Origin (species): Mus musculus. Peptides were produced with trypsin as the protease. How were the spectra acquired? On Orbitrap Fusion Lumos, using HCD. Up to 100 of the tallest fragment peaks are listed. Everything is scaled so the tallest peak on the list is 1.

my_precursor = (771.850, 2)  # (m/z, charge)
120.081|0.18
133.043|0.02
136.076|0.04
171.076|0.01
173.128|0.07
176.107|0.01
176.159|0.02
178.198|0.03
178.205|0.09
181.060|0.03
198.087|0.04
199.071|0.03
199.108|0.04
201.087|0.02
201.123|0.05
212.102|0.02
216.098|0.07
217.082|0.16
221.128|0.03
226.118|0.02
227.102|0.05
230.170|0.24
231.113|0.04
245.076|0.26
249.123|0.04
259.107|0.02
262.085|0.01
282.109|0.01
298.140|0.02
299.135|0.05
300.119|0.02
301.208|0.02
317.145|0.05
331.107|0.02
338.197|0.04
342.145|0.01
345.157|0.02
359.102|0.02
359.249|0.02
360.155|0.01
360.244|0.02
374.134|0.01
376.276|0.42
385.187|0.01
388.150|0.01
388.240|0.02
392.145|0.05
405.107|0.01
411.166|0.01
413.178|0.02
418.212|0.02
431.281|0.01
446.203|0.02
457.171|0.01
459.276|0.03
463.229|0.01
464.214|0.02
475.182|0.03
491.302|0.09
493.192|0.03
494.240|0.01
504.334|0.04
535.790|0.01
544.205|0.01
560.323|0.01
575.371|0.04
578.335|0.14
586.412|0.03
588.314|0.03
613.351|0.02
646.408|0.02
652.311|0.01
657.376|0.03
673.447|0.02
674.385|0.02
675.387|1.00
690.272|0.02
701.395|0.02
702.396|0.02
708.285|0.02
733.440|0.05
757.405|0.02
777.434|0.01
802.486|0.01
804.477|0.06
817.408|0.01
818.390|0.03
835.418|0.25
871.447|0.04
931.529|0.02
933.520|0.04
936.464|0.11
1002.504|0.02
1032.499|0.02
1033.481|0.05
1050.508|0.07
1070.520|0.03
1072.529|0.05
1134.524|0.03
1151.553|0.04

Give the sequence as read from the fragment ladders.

Since the precursor at m/z 771.850 has charge 2+, its neutral mass is 1541.685 Da.

y fragments, read from the C-terminus, starting with one water and one proton (19.018):
y1 376.276: +357.258 = K(+229.16)
y2 491.302: +115.026 = D
y3 578.335: +87.033 = S
y4 675.387: +97.052 = P
y5 835.418: +160.031 = C(+57.02)
y6 936.464: +101.046 = T
y7 1050.508: +114.044 = N
y8 1151.553: +101.045 = T
Intact peptide (MH+) less the final y ion: 391.14 = a stretch that the mass alone does not identify

b series, read from the N-terminus, starting from a proton (1.007):
b2 245.076: +244.069 = a gap that could be D + E, or M(+15.99) + P
b3 392.145: +147.069 = F
b4 493.192: +101.047 = T
b6 708.285: +215.093 = a gap that could be N + T, or Q + S

These singly charged ions give only part of the sequence: [gap 244.069]FTNTC(cam)PSDK(tmt).

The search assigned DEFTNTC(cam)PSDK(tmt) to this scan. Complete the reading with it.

DE weighs 244.070, for the gap of 244.069.
Total: 1541.687 Da calculated, 1541.685 Da from the precursor.

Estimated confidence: 99%
Labelled peaks:
ion	m/z
y_1	376.276
y_2	491.302
y_3	578.335
y_4	675.387
y_5	835.418
y_5++	418.212
y_6	936.464
y_7	1050.508
y_8	1151.553
b_2	245.076
b_3	392.145
b_4	493.192
b_6	708.285
y_1-NH3	359.249
y_3-H2O	560.323
y_4-H2O	657.376
y_5-H2O	817.408
y_5-NH3	818.390
y_7-H2O	1032.499
y_7-NH3	1033.481
y_8-NH3	1134.524
b_3-H2O	374.134
b_4-H2O	475.182
b_6-H2O	690.272
a_2	217.082
internal-TN-H2O	198.087
internal-TN	216.098
internal-FT-CO	221.128
internal-FT-H2O	231.113
internal-FT	249.123
internal-TC(cam)	262.085
internal-PSD-H2O	282.109
internal-TNT-H2O	299.135
internal-PSD	300.119
internal-TNT	317.145
internal-FTNT	464.214
imm(F)	120.081
imm(C(cam))	133.043
whole tag	230.170